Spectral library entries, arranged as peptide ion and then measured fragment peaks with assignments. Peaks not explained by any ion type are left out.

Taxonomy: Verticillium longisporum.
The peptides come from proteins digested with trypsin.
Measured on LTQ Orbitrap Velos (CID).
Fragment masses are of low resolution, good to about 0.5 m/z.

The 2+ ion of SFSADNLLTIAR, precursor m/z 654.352
'207.24','0.08' (a2)
'246.27','0.31' (y2)
'304.23','0.04' (b3-H2O)
'359.39','0.12' (y3)
'460.40','1.00' (y4)
'508.24','0.06' (b5)
'528.47','0.29' (y10-H2O^2)
'537.46','0.18' (y10^2)
'555.34','0.04' (y5-H2O)
'573.42','0.72' (y5)
'605.35','0.06' (b6-NH3)
'645.25','0.63' (precursor-H2O^2)
'686.53','0.13' (y6)
'717.37','0.13' (b7-H2O)
'735.22','0.11' (b7)
'800.49','0.17' (y7)
'848.43','0.19' (b8)
'915.69','0.24' (y8)
'932.49','0.07' (b9-NH3)
'949.48','0.09' (b9)
'986.69','0.17' (y9)
'1062.44','0.14' (b10)
'1073.68','0.55' (y10)
'1133.63','0.09' (b11)
Reliability: very strong, 99%

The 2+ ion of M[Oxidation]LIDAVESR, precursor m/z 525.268
'175.10','0.07' (y1)
'261.16','0.23' (b2)
'262.23','0.20' (y2)
'374.26','0.52' (b3)
'375.34','0.06' (b3 13C)
'391.33','0.27' (y3)
'471.30','0.05' (b4-H2O)
'489.28','0.10' (b4)
'490.32','0.47' (y4)
'516.52','1.00' (precursor-H2O^2)
'561.30','0.13' (y5)
'659.40','0.19' (b6)
'676.44','0.87' (y6)
'677.52','0.13' (y6 13C)
'788.32','0.14' (b7)
'789.49','0.62' (y7)
'790.54','0.18' (y7 13C)
Reliability: very strong, 99%

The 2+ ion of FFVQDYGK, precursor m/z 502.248
'204.26','0.04' (y2)
'267.21','0.36' (a2)
'295.09','0.44' (b2)
'355.24','0.14' (y6^2)
'367.40','0.08' (y3)
'394.32','0.07' (b3)
'482.30','0.20' (y4)
'493.55','0.21' (precursor-H2O^2)
'610.53','0.12' (y5)
'637.32','0.06' (b5)
'709.38','1.00' (y6)
'710.36','0.46' (y6 13C)
'856.60','0.09' (y7)
Reliability: very strong, 99%

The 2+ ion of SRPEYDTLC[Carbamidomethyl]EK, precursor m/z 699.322
'227.22','0.11' (b2-NH3)
'244.29','0.10' (b2)
'436.17','0.20' (y3)
'470.44','0.13' (b4)
'549.34','0.06' (y4)
'550.28','0.02' (y4 13C)
'577.90','0.06' (y9^2)
'650.32','0.66' (y5)
'651.27','0.03' (y5 13C)
'690.28','0.32' (precursor-H2O^2)
'748.46','1.00' (b6)
'749.53','0.06' (b6 13C)
'765.49','0.03' (y6)
'831.51','0.03' (b7-H2O)
'849.38','0.11' (b7)
'928.36','0.15' (y7)
'962.49','0.40' (b8)
'963.56','0.04' (b8 13C)
'1122.50','0.22' (b9)
'1123.51','0.03' (b9 13C)
'1136.46','0.02' (y9-H2O)
'1154.49','0.44' (y9)
'1155.61','0.05' (y9 13C)
'1251.47','0.26' (b10)
'1252.51','0.07' (b10 13C)
Reliability: very strong, 99%